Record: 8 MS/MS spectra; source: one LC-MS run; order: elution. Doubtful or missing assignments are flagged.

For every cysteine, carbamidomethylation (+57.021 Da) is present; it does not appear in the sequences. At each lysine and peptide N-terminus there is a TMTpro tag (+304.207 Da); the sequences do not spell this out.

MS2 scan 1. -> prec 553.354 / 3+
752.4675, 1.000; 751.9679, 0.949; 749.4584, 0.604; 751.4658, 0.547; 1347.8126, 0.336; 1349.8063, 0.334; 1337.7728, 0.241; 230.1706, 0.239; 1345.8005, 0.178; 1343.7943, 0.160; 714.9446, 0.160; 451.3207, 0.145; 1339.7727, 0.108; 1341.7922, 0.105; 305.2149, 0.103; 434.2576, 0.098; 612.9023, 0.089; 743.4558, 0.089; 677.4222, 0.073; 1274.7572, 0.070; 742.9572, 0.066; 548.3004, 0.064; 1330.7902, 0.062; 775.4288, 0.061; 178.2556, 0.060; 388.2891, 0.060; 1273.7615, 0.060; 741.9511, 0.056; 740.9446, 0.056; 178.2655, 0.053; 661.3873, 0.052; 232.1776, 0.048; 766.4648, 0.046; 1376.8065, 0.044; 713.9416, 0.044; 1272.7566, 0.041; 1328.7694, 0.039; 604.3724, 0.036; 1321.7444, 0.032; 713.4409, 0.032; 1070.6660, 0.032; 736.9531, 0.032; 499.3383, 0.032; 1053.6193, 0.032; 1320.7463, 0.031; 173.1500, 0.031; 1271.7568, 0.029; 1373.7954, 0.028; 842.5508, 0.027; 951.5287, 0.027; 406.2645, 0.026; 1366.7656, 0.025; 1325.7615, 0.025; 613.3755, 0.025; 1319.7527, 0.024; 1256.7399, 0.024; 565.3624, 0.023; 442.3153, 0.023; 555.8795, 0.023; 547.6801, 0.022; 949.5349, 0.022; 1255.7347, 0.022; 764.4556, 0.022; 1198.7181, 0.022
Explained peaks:
- y1, 451.3207
- y3, 565.3624
- y4++, 499.3383
- y5++, 555.8795
- b2, 548.3004
- b3, 661.3873
- b6++, 604.3724
- parent-NH3+++, 547.6801
- intact tag, 305.2149
Call: QDLKGGK (prob. 0.55) / anything else (prob. 0.45)

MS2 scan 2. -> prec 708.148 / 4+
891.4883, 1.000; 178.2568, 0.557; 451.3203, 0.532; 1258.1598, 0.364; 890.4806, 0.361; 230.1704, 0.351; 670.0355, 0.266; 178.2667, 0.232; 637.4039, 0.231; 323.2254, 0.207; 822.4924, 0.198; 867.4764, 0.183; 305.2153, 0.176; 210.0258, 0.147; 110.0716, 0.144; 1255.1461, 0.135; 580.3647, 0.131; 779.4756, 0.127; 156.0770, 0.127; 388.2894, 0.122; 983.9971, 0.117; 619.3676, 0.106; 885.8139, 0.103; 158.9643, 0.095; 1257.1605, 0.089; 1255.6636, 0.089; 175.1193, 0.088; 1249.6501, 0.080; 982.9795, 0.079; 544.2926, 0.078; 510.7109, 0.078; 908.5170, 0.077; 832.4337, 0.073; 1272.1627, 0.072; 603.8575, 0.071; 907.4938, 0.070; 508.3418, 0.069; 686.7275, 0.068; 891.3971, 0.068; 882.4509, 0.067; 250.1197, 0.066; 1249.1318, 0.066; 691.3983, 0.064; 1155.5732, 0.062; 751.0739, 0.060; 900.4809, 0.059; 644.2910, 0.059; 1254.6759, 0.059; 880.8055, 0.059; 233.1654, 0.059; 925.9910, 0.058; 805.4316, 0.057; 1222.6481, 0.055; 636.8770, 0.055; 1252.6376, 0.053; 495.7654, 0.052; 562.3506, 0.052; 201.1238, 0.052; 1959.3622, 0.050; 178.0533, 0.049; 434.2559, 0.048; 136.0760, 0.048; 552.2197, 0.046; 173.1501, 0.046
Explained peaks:
- y1, 451.3203
- y2, 580.3647
- y4, 822.4924
- y7++, 603.8575
- b1, 434.2559
- b4, 805.4316
- b5++, 619.3676
- b9++, 890.4806
- b11+++, 670.0355
- y2-H2O, 562.3506
- y3-H2O, 691.3983
- intact tag, 305.2153
Call: ELEEKEQERLDIEEK (prob. 0.95)

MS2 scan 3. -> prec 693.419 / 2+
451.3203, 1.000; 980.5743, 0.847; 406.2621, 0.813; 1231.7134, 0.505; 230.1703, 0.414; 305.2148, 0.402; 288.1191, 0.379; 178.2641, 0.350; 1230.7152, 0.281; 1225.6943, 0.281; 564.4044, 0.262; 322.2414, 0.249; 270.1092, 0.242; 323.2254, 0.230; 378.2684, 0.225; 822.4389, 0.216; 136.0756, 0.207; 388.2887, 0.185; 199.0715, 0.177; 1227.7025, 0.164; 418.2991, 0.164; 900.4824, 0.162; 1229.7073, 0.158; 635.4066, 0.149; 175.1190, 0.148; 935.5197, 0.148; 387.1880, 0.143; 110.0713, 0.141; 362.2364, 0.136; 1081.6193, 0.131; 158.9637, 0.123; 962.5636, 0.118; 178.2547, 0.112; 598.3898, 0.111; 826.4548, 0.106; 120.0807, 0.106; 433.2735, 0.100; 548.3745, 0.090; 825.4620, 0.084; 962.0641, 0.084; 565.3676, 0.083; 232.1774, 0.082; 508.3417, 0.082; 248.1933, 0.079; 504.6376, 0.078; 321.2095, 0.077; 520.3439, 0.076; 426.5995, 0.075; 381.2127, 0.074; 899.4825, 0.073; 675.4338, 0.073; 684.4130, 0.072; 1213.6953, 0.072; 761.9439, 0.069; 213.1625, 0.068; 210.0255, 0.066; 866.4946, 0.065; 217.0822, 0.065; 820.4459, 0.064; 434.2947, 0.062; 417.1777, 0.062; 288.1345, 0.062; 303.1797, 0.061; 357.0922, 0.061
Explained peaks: no ion series assigned
Call: no peptide assigned

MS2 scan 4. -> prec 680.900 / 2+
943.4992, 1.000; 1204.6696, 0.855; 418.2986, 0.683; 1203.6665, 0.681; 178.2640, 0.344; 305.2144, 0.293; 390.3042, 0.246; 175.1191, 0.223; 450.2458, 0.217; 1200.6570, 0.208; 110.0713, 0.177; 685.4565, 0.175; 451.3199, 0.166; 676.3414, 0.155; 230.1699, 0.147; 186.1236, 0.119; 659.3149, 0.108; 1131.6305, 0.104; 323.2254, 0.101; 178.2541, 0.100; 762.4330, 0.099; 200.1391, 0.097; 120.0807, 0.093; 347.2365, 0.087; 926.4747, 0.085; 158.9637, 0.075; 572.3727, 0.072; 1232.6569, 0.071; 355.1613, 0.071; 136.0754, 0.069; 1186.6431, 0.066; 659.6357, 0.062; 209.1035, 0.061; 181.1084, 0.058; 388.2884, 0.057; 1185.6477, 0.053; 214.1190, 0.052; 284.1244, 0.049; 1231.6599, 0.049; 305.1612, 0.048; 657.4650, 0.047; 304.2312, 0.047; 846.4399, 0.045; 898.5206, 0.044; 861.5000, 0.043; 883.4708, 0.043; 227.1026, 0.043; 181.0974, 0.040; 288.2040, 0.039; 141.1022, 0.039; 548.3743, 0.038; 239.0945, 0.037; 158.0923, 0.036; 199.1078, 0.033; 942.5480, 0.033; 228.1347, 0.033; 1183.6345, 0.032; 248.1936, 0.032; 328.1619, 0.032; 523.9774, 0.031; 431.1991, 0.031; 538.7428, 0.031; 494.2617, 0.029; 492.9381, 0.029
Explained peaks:
- y1, 175.1191
- y4, 450.2458
- y6, 676.3414
- y8, 846.4399
- y9, 943.4992
- b1, 418.2986
- b3, 572.3727
- b4, 685.4565
- y1-NH3, 158.0923
- y2-NH3, 305.1612
- y6-NH3, 659.3149
- y9-NH3, 926.4747
- a1, 390.3042
- a4, 657.4650
- internal-PEG, 284.1244
- internal-PEGA, 355.1613
- internal-PGLPE, 494.2617
- Imm-F, 120.0807
- intact tag, 305.2144
Call: LPGLPEGAFR (prob. 0.90)

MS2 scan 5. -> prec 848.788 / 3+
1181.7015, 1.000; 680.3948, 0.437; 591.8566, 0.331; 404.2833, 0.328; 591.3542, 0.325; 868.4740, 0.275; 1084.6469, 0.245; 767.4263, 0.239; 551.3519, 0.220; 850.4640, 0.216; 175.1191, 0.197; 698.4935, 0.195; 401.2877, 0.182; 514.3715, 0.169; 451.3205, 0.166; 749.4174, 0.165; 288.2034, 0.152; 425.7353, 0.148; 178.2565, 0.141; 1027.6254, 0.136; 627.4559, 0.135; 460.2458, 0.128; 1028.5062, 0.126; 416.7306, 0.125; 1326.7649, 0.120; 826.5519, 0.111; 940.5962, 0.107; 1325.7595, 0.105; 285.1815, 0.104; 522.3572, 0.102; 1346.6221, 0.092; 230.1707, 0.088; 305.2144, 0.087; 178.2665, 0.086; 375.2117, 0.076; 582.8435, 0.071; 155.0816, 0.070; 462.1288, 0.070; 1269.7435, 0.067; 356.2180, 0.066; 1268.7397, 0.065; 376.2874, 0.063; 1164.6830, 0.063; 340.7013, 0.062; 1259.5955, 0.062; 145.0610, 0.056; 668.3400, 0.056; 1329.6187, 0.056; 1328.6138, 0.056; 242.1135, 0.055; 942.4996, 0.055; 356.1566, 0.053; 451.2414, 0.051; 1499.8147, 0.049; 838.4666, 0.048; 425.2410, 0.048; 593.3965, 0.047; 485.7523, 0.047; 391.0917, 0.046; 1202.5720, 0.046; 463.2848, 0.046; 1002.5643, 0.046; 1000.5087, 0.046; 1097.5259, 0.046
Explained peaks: no ion series assigned
Call: none found

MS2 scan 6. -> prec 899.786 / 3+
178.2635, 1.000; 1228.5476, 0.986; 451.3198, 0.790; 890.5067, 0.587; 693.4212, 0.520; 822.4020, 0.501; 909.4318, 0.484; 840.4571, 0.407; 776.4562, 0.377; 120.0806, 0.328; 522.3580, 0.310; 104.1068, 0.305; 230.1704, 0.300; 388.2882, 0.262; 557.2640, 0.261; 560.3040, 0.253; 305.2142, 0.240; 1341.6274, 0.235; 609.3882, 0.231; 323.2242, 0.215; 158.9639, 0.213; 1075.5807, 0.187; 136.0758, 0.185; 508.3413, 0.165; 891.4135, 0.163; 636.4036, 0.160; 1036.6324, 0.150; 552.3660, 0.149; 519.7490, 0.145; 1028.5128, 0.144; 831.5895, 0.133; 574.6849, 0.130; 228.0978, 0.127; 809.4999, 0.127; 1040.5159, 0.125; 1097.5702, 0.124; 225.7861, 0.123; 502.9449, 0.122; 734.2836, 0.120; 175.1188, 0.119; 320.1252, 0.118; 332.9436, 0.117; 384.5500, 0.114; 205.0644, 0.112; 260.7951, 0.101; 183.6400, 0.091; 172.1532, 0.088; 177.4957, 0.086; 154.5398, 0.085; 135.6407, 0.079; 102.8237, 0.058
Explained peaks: no ion series assigned
Call: unknown

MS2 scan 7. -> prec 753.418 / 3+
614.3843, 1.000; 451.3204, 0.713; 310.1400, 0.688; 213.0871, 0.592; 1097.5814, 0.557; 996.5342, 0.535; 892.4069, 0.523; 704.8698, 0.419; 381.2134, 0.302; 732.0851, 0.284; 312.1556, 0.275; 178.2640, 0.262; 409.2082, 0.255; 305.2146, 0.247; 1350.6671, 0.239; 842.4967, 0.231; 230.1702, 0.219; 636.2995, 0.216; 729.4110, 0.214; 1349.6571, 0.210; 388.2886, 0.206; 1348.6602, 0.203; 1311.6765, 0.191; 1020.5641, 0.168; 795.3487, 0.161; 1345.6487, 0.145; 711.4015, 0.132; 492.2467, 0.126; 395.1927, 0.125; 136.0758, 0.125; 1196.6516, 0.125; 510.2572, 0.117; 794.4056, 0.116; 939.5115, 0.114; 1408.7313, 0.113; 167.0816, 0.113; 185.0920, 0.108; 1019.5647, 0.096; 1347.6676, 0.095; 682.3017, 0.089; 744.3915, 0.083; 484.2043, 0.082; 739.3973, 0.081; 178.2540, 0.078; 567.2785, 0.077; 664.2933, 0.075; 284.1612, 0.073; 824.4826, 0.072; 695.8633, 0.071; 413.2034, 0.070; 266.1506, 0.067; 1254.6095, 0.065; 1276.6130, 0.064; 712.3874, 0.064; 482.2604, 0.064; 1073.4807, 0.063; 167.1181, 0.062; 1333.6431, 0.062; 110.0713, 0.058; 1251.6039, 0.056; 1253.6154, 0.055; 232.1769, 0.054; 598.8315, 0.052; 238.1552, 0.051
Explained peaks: no ion series assigned
Call: no reliable match

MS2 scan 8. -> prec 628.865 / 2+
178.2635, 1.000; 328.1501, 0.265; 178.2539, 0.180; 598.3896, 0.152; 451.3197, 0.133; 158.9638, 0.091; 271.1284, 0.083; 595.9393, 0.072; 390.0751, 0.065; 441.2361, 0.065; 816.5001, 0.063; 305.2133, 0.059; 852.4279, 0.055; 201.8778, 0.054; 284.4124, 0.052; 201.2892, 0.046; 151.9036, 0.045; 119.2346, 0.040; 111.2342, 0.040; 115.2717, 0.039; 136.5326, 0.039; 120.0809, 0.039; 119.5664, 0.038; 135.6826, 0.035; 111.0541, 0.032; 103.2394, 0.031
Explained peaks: no ion series assigned
Call: not identified

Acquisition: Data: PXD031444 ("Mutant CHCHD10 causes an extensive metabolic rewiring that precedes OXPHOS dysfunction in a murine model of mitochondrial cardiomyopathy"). Material from Mus musculus was analysed. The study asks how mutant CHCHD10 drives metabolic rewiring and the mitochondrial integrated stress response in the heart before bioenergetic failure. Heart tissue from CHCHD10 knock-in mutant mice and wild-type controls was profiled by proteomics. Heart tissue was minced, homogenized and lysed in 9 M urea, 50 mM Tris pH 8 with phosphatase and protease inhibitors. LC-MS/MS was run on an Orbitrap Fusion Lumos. Experimental condition: material: heart. Proteolysis: trypsin. MS/MS on Orbitrap Fusion Lumos, fragmentation by HCD.